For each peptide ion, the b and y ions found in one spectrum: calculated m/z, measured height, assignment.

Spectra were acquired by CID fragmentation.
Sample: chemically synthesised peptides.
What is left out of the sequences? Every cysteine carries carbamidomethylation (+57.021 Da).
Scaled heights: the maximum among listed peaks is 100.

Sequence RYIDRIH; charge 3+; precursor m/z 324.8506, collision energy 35
156.077 32 y1
213.135 30 y3^2
269.161 4 y2
270.648 6 y4^2
320.172 8 b2
352.696 100 b5^2
408.722 3 y6^2
409.238 26 b6^2
425.262 4 y3
433.256 6 b3
540.289 10 y4
548.283 14 b4
653.373 1 y5

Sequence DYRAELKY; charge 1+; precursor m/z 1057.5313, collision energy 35
435.199 2 b3
635.278 6 b5
748.362 2 b6
779.441 4 y6
876.457 38 b7
942.504 100 y7

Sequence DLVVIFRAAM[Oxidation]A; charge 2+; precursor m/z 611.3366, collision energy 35
229.118 6 b2
237.090 9 y2
308.127 3 y3
328.187 16 b3
379.165 6 y4
427.255 17 b4
493.295 3 b9^2
497.281 3 y9^2
535.266 9 y5
540.339 14 b5
553.823 6 y10^2
566.813 100 b10^2
682.334 20 y6
687.408 6 b6
795.418 22 y7
843.509 12 b7
894.487 20 y8
914.546 7 b8
985.583 24 b9
993.555 3 y9

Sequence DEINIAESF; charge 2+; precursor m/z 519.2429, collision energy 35
166.086 44 y1
245.077 10 b2
253.118 32 y2
358.161 6 b3
382.161 21 y3
453.198 94 y4
472.204 16 b4
566.282 9 y5
585.288 100 b5
656.325 28 b6
680.325 7 y6
785.368 27 b7
793.409 10 y7
872.400 43 b8

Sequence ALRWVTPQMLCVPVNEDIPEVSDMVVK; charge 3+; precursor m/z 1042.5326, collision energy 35
341.230 1 b3
412.742 2 b7^2
453.734 2 y8^2
476.290 4 y4
502.260 5 y9^2
527.309 2 b4
542.292 4 b9^2
591.317 4 y5
598.834 10 b10^2
626.377 14 b5
678.349 18 y6
727.425 23 b6
728.384 29 b12^2
776.910 1 b13^2
777.417 6 y7
787.393 2 y14^2
824.478 2 b7
826.444 10 b14^2
835.919 66 y15^2
883.466 7 b15^2
885.453 13 y16^2
906.460 3 y8
947.987 6 b16^2
952.536 9 b8
965.468 7 y17^2
1003.513 100 y9
1005.500 19 b17^2
1022.010 12 y18^2
1062.042 17 b18^2
1083.577 11 b9
1087.531 2 y19^2
1110.569 2 b19^2
1116.597 9 y10
1151.560 4 y20^2
1175.090 5 b20^2
1196.661 11 b10
1200.086 36 y21^2
1224.624 9 b21^2
1231.624 14 y11
1250.610 22 y22^2
1268.140 5 b22^2
1300.144 2 y23^2
1325.654 4 b23^2
1356.692 6 b11
1360.667 9 y12
1393.184 7 y24^2
1440.708 10 b25^2
1455.760 36 b12
1471.235 2 y25^2
1474.709 10 y13
1490.242 5 b26^2
1552.813 1 b13
1573.778 5 y14
1670.831 45 y15
1929.930 1 y17

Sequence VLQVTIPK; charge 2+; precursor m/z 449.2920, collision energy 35
213.160 30 b2
244.166 23 y2
341.218 16 b3
343.216 16 y6^2
357.250 9 y3
399.758 8 y7^2
440.287 9 b4
458.297 9 y4
541.334 5 b5
557.366 29 y5
654.419 9 b6
685.424 100 y6
798.508 5 y7

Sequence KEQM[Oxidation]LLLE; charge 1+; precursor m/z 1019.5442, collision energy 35
374.229 2 y3
487.313 2 y4
533.239 3 b4
634.348 1 y5
646.323 10 b5
759.407 45 b6
762.407 3 y6
872.491 100 b7
891.449 1 y7

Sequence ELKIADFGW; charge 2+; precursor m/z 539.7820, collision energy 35
205.097 100 y1
243.134 7 b2
262.119 64 y2
278.179 2 b5^2
371.229 7 b3
409.187 64 y3
418.719 8 y7^2
437.737 37 b8^2
475.261 17 y8^2
484.313 6 b4
524.214 78 y4
555.350 7 b5
595.251 19 y5
670.377 10 b6
708.335 22 y6
817.445 12 b7
836.430 17 y7
874.467 47 b8